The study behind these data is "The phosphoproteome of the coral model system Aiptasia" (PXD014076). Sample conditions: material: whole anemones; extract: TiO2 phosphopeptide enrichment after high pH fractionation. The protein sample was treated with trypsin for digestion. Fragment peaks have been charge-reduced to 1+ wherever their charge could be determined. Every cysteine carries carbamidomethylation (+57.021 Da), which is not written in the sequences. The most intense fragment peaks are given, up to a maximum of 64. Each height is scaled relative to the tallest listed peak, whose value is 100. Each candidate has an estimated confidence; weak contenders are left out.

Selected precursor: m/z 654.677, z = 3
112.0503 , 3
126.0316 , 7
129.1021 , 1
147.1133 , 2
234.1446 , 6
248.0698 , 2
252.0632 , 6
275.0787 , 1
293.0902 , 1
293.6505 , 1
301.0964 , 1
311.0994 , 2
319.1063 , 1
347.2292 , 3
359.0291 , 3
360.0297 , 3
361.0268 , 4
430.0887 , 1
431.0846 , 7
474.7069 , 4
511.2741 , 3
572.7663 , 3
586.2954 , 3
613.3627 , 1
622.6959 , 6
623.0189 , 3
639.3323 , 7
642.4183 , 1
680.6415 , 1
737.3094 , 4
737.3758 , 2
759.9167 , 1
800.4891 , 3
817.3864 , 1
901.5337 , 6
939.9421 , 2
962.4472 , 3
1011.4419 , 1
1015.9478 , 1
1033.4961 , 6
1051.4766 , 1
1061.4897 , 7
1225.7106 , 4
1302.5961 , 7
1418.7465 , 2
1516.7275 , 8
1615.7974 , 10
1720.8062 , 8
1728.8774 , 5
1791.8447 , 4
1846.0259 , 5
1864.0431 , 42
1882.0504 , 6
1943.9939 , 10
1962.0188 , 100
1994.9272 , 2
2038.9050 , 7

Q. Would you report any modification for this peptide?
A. Yes. Modification(s): phosphorylation on S4.

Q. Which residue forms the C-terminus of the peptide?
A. Residue: lysine (K).

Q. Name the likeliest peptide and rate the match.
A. RRES[Phospho]QPNITASPVVISK
Chance of being right: 99%
Could also be: none found

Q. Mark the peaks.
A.
| m/z | ion |
|---|---|
| 129.1021 | y1-H2O |
| 147.1133 | y1 |
| 234.1446 | y2 |
| 347.2292 | y3 |
| 474.7069 | b7++ |
| 511.2741 | b4-H3PO4 |
| 572.7663 | b9-H2O++ |
| 613.3627 | y12++ |
| 639.3323 | b5-H3PO4 |
| 642.4183 | y6 |
| 737.3094 | b5 |
| 800.4891 | y8 |
| 901.5337 | y9 |
| 1033.4961 | a8 |
| 1061.4897 | b8 |
| 1225.7106 | y12 |
| 1302.5961 | b11-H2O |
| 1418.7465 | b13-H3PO4 |
| 1516.7275 | b13 |
| 1615.7974 | b14 |
| 1728.8774 | b15 |
| 1962.0188 | p |

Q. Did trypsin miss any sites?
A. Number missed: 2, directly after R1 and R2.

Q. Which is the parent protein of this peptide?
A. GAS2-like protein 1 (A0A913YJ02), residues 391 to 407.

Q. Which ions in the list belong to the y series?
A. y1, y2, y3, y6, y8, y9 and y12.